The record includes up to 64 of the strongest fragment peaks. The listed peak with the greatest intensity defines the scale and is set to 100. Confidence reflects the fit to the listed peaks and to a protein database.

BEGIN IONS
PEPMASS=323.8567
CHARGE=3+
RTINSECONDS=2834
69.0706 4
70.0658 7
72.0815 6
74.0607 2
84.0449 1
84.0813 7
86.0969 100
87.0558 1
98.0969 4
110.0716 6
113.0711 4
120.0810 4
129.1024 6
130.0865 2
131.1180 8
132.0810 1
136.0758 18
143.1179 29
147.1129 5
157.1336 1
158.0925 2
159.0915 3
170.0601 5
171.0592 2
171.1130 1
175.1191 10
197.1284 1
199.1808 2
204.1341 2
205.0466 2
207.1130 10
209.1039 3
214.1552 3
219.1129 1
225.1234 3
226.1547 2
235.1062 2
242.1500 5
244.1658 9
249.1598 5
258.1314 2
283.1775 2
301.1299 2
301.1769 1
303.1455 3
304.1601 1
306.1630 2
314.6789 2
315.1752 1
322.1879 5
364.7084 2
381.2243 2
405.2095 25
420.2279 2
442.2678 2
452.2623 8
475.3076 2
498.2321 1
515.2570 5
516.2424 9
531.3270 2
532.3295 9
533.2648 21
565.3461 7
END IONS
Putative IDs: {"[Carbamidomethyl]-LAYIAHPK": "85%"}
Modified residues: carbamidomethylation on the N-terminus
Formula: C46H72N12O11
Calculated monoisotopic mass: 968.5444 Da
From protein: Large ribosomal subunit protein eL29 (RPL29, P47914)
Protein's organism: Homo sapiens
Observed mass: 968.548 Da
Order taken from the database: none
Identified fragments:
| m/z | ion |
|---|---|
| 86.10 | immonium L/I |
| 143.12 | a1 |
| 405.21 | b3 |
| 136.08 | immonium Y |
| 207.11 | int(AY-CO) |
| 244.17 | y2 |
| 452.26 | y4 |
| 84.08 | immonium K-NH3 |
| 565.35 | y5 |
| 70.07 | immonium P |
| 110.07 | immonium H |
| 129.10 | y1-H2O |
| 242.15 | b2 |
| 322.19 | int(IAH) |
| 147.11 | y1 |
| 214.16 | a2 |
| 209.10 | int(AH) |
| 130.09 | y1-NH3 |
| 235.11 | int(AY) |
| 283.18 | y5^2 |
| 74.06 | y1^2 |
| 381.22 | y3 |
| 364.71 | y6^2 |
| 226.15 | y2-H2O |
| 171.11 | b1 |

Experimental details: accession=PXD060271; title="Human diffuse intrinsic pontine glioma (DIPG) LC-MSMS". Origin (species): Homo sapiens. The enzyme used for digestion was trypsin. Data were collected with HCD fragmentation on Q Exactive HF.